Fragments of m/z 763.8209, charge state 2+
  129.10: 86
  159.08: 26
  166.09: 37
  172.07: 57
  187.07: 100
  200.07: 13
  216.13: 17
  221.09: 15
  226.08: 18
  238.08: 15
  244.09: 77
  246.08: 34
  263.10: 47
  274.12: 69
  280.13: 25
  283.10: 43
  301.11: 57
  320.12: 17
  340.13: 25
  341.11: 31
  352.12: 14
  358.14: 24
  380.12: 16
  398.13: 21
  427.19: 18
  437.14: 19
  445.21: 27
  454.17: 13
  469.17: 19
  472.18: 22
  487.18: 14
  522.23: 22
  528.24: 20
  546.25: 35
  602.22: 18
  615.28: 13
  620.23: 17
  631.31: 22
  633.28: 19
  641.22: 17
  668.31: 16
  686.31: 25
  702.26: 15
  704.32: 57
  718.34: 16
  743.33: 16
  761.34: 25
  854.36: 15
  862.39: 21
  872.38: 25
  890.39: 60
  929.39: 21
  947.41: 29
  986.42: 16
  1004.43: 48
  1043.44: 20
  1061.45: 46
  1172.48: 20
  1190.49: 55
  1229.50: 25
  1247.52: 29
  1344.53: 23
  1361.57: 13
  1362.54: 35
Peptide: GN[Deamidated]SKGTSAGEGGGEGNF
Probability correct: 0.70
Not ruled out: anything else, 0.30
Observed mass: 1525.627 Da
Peak assignments:
int(GT)	159.08
y1	166.09
int(GN)	172.07
int(GE)	187.07
int(SK)	216.13
int(GEG-H2O)	226.08
int(GEG)	244.09
y2-NH3	263.10
y2	280.13
int(EGN-H2O)	283.10
int(EGN)	301.11
y3-NH3	320.12
int(GEGN)	358.14
b5-H2O	427.19
b5	445.21
b13-H2O(2+)	522.23
b6-H2O	528.24
b6	546.25
b7-H2O	615.28
y7-NH3	620.23
b7	633.28
b8-H2O	686.31
b8	704.32
b9-H2O	743.33
b9	761.34
a10	862.39
b10-H2O	872.38
b10	890.39
b11-H2O	929.39
b11	947.41
b12-H2O	986.42
b12	1004.43
b13-H2O	1043.44
b13	1061.45
b14-H2O	1172.48
b14	1190.49
b15-H2O	1229.50
b15	1247.52
b16-NH3	1344.53
b16	1361.57

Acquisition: Sample: Caenorhabditis elegans. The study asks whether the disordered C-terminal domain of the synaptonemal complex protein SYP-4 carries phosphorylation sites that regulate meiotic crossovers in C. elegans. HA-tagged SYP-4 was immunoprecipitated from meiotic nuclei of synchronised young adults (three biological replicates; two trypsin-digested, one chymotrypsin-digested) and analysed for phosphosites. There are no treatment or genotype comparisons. Digestion: chymotrypsin.